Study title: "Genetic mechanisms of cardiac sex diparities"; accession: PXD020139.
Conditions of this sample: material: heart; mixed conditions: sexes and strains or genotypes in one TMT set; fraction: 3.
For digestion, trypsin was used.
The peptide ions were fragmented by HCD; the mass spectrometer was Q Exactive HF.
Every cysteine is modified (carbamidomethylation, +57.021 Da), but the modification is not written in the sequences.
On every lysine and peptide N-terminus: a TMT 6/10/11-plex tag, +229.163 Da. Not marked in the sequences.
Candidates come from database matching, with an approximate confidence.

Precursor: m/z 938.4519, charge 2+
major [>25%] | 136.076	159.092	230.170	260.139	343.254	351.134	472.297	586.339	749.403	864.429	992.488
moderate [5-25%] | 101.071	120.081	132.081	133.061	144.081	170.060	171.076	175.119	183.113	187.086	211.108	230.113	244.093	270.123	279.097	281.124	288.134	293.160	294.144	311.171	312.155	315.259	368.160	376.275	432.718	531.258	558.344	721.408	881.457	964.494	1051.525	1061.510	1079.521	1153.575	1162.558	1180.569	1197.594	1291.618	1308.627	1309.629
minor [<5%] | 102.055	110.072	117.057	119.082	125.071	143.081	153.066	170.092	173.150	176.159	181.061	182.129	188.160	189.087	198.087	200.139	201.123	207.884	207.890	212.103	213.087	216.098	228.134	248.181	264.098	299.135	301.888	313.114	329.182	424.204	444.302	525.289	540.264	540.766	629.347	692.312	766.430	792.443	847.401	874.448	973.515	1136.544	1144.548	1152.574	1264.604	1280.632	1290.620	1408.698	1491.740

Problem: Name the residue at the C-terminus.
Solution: Tyrosine (Y)

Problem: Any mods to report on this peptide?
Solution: None to report.

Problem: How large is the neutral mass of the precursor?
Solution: It comes to 1874.889 Da, via (m/z − 1.00728) × 2.

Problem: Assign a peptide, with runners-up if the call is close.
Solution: {"IENYDQSTQVTWY": "99%"}

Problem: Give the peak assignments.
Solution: y2 at 368.160; b1 at 343.254; b2 at 472.297; b3 at 586.339; b4 at 749.403; b5 at 864.429; b6 at 992.488; b7 at 1079.521; b8 at 1180.569; b9 at 1308.627; b5-NH3 at 847.401; b7-H2O at 1061.510; b8-H2O at 1162.558; b9-H2O at 1290.620; a1 at 315.259; a2 at 444.302; a3 at 558.344; a4 at 721.408; a6 at 964.494; a7 at 1051.525; a8 at 1152.574; a9 at 1280.632; int. ST-H2O at 171.076; int. VT-H2O at 183.113; int. ST at 189.087; int. QS-H2O at 198.087; int. QV-CO at 200.139; int. VT at 201.123; int. TQ-H2O at 212.103; int. QS at 216.098; int. QV at 228.134; int. TQ at 230.113; int. EN at 244.093; int. TW-CO at 260.139; int. TW-H2O at 270.123; int. YD at 279.097; int. TW at 288.134; int. TQV-H2O at 311.171; int. TQV at 329.182; imm. Q at 101.071; imm. E at 102.055; imm. Y at 136.076; imm. W at 159.092; cleaved tag at 230.170; a8 iso1 at 1153.575; b9-H2O iso1 at 1291.618; b9 iso1 at 1309.629

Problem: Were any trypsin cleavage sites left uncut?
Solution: No.

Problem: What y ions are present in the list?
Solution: y2.

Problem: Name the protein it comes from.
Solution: Titin (Ttn, A2ASS6), residues 33380 to 33392.

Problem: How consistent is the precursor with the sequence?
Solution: Expected m/z 938.4518; deviation +0.2 ppm.